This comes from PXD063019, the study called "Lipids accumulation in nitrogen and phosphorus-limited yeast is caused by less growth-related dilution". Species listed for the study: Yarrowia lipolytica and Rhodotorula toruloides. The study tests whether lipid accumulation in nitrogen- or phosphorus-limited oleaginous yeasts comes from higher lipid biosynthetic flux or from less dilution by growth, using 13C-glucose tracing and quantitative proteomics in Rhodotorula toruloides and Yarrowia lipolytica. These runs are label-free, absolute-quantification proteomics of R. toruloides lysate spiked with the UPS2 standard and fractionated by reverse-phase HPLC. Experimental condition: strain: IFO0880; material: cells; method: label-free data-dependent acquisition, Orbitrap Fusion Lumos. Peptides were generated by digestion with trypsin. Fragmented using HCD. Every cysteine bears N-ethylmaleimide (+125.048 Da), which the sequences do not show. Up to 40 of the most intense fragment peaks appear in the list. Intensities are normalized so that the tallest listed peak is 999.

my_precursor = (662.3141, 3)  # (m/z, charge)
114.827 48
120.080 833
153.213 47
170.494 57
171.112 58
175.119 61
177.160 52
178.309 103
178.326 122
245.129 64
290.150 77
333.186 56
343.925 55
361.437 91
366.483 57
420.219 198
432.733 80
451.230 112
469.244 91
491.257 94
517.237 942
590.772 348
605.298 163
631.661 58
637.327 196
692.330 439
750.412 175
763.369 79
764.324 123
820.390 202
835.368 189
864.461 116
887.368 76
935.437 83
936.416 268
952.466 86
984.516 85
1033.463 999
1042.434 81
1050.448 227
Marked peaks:
175.12 y1
333.19 y3
420.22 y4
451.23 b6-H2O
469.24 b6
491.26 y5
605.30 y6
637.33 b8
692.33 y7
750.41 b9
763.37 y8
820.39 y9
864.46 b11
1050.45 y11
Peptide: APGAATPALGGADDGASNASASR (secure, 99%)
Chemical formula: C79H129N27O33
Precursor error: -2.1 ppm
Explained intensity: 30%
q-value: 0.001